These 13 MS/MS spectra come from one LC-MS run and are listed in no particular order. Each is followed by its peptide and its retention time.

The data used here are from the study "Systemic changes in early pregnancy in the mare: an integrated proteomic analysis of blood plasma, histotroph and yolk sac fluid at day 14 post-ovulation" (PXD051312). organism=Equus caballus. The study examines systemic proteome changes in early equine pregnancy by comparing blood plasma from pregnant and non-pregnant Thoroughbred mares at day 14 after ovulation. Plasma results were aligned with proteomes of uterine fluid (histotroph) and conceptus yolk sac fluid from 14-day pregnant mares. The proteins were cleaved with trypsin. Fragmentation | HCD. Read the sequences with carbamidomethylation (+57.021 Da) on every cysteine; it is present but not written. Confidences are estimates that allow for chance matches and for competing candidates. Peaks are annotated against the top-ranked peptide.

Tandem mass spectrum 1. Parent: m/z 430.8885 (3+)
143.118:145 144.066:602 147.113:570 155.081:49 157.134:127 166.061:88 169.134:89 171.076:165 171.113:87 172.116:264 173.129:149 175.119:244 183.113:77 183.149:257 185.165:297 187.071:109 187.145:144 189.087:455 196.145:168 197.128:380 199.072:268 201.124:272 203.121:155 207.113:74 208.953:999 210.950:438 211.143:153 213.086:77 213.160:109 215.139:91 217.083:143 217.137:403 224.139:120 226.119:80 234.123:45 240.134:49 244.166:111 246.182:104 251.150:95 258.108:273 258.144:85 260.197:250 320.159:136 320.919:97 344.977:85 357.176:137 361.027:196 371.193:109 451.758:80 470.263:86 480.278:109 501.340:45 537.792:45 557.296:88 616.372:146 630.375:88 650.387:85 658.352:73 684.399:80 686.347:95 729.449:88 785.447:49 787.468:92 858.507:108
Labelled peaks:
  147.113 y1
  189.087 a2
  199.072 b2-H2O
  217.083 b2
  258.144 y2-H2O
  480.278 y8^2
  537.792 y9^2
  787.468 y6
  858.507 y7
Candidate: DTDTALRELEK, probability 0.99
Elution time: 47.1 minutes

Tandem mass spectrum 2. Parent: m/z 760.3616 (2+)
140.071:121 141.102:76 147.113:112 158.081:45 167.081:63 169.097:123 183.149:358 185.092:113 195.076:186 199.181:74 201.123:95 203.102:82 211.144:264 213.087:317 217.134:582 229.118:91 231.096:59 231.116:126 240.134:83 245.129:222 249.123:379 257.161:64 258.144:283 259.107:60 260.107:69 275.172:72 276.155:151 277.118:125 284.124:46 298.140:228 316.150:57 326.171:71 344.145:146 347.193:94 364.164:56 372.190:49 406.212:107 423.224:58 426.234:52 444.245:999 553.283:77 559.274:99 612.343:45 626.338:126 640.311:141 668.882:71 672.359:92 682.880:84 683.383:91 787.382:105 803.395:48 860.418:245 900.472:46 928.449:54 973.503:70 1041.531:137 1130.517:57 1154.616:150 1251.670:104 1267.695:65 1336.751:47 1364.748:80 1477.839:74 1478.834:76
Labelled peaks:
  147.113 y1
  249.123 a2
  257.161 y2-H2O
  258.144 y2-NH3
  259.107 b2-H2O
  275.172 y2
  277.118 b2
  372.190 b3-H2O
  406.212 y3
  553.283 y4
  640.311 y5
  787.382 y6
  900.472 y7
  1130.517 y9
Candidate: EFLDDLFSFMQK, probability 0.99
Elution time: 104.5 minutes

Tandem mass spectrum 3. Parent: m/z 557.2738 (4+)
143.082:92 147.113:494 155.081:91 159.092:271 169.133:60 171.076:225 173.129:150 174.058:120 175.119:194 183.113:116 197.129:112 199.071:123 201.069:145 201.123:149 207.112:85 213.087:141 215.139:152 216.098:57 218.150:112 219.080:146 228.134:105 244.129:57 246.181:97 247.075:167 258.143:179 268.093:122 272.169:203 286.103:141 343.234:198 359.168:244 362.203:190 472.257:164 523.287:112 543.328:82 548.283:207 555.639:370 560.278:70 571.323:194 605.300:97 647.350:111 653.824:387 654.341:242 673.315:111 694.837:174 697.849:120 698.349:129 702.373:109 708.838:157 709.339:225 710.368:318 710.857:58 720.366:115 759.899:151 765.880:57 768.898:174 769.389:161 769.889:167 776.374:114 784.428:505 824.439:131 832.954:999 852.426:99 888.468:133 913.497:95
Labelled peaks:
  147.113 y1
  159.092 imm(W)
  258.143 y2-NH3
  359.168 b3
  362.203 y3
  472.257 b4
  543.328 a5
  548.283 y4
  560.278 b15^3
  571.323 b5
  647.350 y5
  673.315 b12^2
  697.849 y12^2
  698.349 y12^2 13C
  708.838 b13^2
  709.339 b13^2 13C
Candidate: SDRIVTCGADRNAYVWSQK, probability 0.99
Elution time: 48.2 minutes

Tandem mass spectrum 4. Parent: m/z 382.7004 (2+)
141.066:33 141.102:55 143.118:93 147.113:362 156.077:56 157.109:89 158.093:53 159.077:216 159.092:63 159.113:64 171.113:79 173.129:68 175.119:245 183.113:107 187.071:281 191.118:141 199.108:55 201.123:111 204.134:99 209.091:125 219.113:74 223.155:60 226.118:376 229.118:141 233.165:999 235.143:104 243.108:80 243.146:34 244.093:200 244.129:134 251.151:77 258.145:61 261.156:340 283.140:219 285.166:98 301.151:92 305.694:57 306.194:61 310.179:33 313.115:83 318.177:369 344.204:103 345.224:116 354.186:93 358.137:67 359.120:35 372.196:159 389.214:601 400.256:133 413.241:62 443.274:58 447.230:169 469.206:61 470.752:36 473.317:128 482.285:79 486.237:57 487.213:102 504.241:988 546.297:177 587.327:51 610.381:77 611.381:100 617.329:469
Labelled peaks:
  147.113 y1
  159.077 int. DA-CO
  187.071 int. DA
  201.123 int. LD-CO
  229.118 int. LD
  233.165 a2
  243.108 int. AGN
  243.146 b2-H2O
  244.093 int. DAG
  244.129 y2-NH3
  261.156 b2
  301.151 y3-NH3
  318.177 y3
  358.137 int. DAGN
  389.214 y4
  447.230 b4
  486.237 b5-H2O
  487.213 y5-NH3
  504.241 b5
  617.329 y6
Candidate: FLDAGNK, probability 0.99
Elution time: 26.6 minutes

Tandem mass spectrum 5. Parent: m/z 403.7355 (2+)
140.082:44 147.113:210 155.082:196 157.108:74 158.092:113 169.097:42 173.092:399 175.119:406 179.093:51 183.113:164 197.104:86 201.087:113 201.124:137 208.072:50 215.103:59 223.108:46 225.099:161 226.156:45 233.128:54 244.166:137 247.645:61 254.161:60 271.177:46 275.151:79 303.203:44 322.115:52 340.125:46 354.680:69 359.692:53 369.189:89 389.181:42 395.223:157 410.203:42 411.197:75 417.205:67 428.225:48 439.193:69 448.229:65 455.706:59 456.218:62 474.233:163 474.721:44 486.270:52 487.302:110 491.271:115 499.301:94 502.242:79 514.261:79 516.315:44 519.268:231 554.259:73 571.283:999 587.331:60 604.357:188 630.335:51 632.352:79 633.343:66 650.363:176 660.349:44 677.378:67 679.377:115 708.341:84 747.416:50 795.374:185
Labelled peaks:
  157.108 y1-H2O
  158.092 y1-NH3
  175.119 y1
  271.177 y2-NH3
  395.223 precursor-NH3^2
  448.229 b4
  487.302 y5
  491.271 a5
  502.242 b5-NH3
  519.268 b5
  604.357 a6
  632.352 b6
  650.363 y6
Candidate: RYAGALR, probability 0.98
Elution time: 20.6 minutes

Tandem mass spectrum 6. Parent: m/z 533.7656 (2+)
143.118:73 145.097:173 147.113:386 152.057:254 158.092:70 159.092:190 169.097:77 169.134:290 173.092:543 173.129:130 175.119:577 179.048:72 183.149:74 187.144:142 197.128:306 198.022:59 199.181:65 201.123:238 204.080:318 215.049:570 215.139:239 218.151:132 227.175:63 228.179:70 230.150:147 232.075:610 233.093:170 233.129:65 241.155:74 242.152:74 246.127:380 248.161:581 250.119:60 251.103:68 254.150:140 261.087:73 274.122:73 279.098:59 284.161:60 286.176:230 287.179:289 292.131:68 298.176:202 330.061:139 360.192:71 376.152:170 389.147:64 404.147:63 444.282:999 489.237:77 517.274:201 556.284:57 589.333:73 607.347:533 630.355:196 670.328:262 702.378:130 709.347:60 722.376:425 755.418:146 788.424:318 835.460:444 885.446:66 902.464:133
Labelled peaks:
  147.113 y1
  204.080 a2
  230.150 y2-H2O
  232.075 b2
  248.161 y2
  298.176 int. PVT
  360.192 int. YPV
  376.152 int. DYP
  389.147 int. CLD
  444.282 y4
  489.237 y8-H2O^2
  589.333 y5-H2O
  607.347 y5
  722.376 y6
  835.460 y7
Candidate: ACLDYPVTK, probability 0.99
Elution time: 41.1 minutes

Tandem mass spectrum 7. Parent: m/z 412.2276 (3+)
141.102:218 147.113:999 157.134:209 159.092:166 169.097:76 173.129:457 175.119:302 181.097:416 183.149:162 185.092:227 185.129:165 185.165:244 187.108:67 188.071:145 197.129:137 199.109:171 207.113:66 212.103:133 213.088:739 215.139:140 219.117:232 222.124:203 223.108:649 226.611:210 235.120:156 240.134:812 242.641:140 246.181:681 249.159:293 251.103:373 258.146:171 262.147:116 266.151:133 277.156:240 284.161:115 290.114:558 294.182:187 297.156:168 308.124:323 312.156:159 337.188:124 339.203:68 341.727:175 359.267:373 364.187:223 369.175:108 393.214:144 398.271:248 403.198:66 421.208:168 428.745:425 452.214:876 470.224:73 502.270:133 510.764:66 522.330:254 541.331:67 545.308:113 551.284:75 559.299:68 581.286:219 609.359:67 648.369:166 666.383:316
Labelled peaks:
  147.113 y1
  169.097 b3-H2O^2
  226.611 b4-H2O^2
  240.134 b2-H2O
  246.181 y2
  258.146 b2
  290.114 int. GSY-H2O
  308.124 int. GSY
  312.156 int. PDV
  337.188 b3-H2O
  359.267 y3
  364.187 int. SYL
  369.175 int. PDVG
  421.208 int. GSYL
  452.214 b4-H2O
  470.224 b4
  522.330 y4
  551.284 b5-H2O
  609.359 y5
  648.369 y6-H2O
  666.383 y6
Candidate: EKPDVGSYLVK, probability 0.99
Elution time: 44.4 minutes

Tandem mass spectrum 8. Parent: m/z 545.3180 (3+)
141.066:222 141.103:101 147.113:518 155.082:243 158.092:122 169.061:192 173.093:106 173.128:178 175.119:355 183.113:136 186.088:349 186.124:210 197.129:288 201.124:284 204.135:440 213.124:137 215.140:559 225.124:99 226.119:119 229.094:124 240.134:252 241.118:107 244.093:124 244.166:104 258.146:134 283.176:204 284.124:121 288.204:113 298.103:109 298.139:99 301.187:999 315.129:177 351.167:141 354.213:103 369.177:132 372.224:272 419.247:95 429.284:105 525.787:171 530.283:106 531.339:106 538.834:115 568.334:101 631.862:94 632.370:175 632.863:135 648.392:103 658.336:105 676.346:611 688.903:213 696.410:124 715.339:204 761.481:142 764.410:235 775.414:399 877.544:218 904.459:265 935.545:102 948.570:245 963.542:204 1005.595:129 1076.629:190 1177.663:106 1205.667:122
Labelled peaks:
  147.113 y1
  186.124 y2-H2O
  204.135 y2
  226.119 int. APG
  240.134 b2-H2O
  241.118 b2-NH3
  258.146 b2
  283.176 y3-H2O
  301.187 y3
  354.213 y4-H2O
  372.224 y4
  525.787 b9^2
  531.339 y10^2
  631.862 b11^2
  632.370 y12^2
  688.903 y13^2
  877.544 y8
  948.570 y9
Candidate: KELSDIAHRIVAPGK, probability 0.99
Elution time: 45.3 minutes

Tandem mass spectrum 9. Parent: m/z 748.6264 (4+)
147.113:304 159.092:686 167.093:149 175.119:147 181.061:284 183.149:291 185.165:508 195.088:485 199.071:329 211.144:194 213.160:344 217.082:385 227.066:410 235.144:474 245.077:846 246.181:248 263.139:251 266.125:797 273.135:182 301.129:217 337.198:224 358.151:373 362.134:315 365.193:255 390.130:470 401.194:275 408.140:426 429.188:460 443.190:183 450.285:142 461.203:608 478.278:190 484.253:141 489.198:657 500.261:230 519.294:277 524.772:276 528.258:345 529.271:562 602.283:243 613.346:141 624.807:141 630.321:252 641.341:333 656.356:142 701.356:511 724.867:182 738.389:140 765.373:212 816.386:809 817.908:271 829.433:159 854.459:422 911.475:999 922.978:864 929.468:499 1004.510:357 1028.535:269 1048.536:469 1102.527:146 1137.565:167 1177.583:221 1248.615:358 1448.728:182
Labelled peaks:
  147.113 y1
  159.092 imm(W)
  167.093 int. GH-CO
  183.149 int. PI-CO
  185.165 int. VL-CO
  195.088 int. GH
  211.144 int. PI
  213.160 int. VL
  217.082 a2
  227.066 b2-H2O
  235.144 int. YV-CO
  245.077 b2
  246.181 y2
  263.139 int. YV
  266.125 int. AGH
  273.135 int. HY-CO
  301.129 int. HY
  358.151 int. GHY
  365.193 int. VAGH
  390.130 b3-H2O
  408.140 b3
  429.188 int. AGHY
  484.253 int. PIWS
  489.198 b4-H2O
  519.294 y4
  524.772 y9^2
  602.283 b5-H2O
  624.807 y11^2
  656.356 y5
  701.356 b6-H2O
  724.867 y13^2
  817.908 y14^2
  854.459 y7
  911.475 y8
  922.978 y16^2
  1004.510 y17^2
  1048.536 y9
  1177.583 y10
  1248.615 y11
  1448.728 y13
Candidate: EDYVLVAGHYPIWSIAEHGPTHCLVK, probability 0.99
Elution time: 85.2 minutes

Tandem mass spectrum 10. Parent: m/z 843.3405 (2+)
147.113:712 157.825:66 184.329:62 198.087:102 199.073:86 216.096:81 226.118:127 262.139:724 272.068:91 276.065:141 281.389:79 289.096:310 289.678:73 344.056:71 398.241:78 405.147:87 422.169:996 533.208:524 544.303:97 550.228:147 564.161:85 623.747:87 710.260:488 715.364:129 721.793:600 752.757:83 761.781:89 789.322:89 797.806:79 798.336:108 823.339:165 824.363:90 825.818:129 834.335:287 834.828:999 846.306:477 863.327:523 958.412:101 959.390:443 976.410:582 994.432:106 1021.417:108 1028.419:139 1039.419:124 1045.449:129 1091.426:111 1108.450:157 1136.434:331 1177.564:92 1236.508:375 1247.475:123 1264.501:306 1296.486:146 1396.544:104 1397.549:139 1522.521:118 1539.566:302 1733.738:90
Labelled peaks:
  147.113 y1
  216.096 a2
  262.139 y2
  276.065 int. CD
  289.096 int. CQ
  405.147 y3-NH3
  422.169 y3
  533.208 y4-NH3
  550.228 y4
  623.747 b10-H2O^2
  710.260 y5
  721.793 y11^2
  761.781 b12-NH3^2
  823.339 y6
  834.335 precursor-H2O^2
  834.828 precursor-NH3^2
  846.306 b7-NH3
  863.327 b7
  958.412 b8-H2O
  959.390 b8-NH3
  976.410 b8
  1021.417 y8-H2O
  1039.419 y8
  1108.450 a9
  1136.434 b9
  1236.508 a10
  1247.475 b10-NH3
  1264.501 b10
  1522.521 b12-NH3
  1539.566 b12
Candidate: QDSCRSELCQCDK, probability 0.99
Elution time: 22.8 minutes

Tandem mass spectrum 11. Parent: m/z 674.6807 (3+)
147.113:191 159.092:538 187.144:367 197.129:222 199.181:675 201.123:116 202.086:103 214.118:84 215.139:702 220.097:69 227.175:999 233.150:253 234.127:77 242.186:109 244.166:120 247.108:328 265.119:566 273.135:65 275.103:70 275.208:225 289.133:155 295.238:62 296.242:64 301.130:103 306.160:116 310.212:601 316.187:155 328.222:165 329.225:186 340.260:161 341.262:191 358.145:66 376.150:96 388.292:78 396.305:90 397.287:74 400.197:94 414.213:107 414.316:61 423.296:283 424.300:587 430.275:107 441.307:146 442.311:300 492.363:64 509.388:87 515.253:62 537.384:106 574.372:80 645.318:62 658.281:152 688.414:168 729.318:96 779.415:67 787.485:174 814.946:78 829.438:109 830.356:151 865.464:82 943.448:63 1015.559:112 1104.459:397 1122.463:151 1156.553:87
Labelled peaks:
  147.113 y1
  159.092 imm(W)
  265.119 a2
  275.103 b2-H2O
  275.208 y2
  376.150 b3-H2O
  388.292 y3
  400.197 int. VNW
  414.213 int. NWL
  574.372 y4
  688.414 y5
  779.415 y13^2
  787.485 y6
  814.946 y14^2
  865.464 y15^2
  1104.459 b10-H2O
  1122.463 b10
Candidate: EYTAGREAEDIVNWLKK, probability 0.99
Elution time: 78.7 minutes

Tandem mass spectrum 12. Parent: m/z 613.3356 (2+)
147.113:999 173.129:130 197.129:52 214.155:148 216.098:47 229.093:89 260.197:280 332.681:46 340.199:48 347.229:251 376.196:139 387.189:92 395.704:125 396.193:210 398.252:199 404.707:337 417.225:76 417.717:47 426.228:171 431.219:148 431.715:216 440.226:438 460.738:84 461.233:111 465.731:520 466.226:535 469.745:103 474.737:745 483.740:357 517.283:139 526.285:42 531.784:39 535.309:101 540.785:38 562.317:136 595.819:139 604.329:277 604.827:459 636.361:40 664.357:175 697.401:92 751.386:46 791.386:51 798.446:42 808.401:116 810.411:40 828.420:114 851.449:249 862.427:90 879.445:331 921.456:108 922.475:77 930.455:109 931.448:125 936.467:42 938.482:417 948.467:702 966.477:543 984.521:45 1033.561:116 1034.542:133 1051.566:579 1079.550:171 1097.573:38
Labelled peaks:
  147.113 y1
  214.155 a2
  216.098 int. SGA
  260.197 y2
  332.681 b5^2
  347.229 y3
  376.196 b6^2
  395.704 b7-H2O^2
  396.193 b7-NH3^2
  398.252 b3
  404.707 b7^2
  431.219 b8-H2O^2
  431.715 b8-NH3^2
  440.226 b8^2
  474.737 b9-H2O^2
  483.740 b9^2
  535.309 b4
  562.317 y6
  604.329 precursor-H2O^2
  604.827 precursor-NH3^2
  636.361 a5
  664.357 b5
  751.386 b6
  791.386 b7-NH3
  808.401 b7
  810.411 y8-H2O
  828.420 y8
  851.449 a8
  862.427 b8-NH3
  879.445 b8
  938.482 a9
  948.467 b9-H2O
  966.477 b9
  984.521 y9
  1051.566 a10
  1079.550 b10
Candidate: QIRHESGASIK, probability 0.99
Elution time: 18.4 minutes

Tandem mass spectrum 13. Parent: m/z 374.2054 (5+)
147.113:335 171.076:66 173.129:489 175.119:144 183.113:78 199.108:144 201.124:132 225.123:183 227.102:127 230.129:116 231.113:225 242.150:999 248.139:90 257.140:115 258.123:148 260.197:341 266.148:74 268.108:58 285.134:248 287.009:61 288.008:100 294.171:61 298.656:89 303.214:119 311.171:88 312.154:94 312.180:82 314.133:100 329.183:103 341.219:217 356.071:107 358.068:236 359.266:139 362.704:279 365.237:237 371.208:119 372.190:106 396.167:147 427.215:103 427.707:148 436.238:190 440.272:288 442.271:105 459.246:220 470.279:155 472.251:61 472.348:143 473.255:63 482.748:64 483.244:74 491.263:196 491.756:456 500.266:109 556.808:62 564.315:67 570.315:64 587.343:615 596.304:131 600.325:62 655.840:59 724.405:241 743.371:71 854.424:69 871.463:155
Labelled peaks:
  147.113 y1
  173.129 int. VT-CO
  183.113 int. VT-H2O
  199.108 int. TP
  201.124 int. VT
  225.123 b2-NH3
  227.102 int. PE
  242.150 b2
  257.140 int. FH-CO
  285.134 int. FH
  294.171 y4^2
  303.214 y2
  311.171 int. QVT-H2O
  314.133 int. PES
  329.183 int. QVT
  341.219 b3
  362.704 y5^2
  436.238 y6^2
  440.272 y3
  491.756 y7-NH3^2
  500.266 y7^2
  556.808 y8^2
  570.315 y4-NH3
  587.343 y4
  600.325 y9^2
  655.840 y10-H2O^2
  724.405 y5
  871.463 y6
Candidate: IQVTPESLQFHFHRK, probability 0.99
Elution time: 54.1 minutes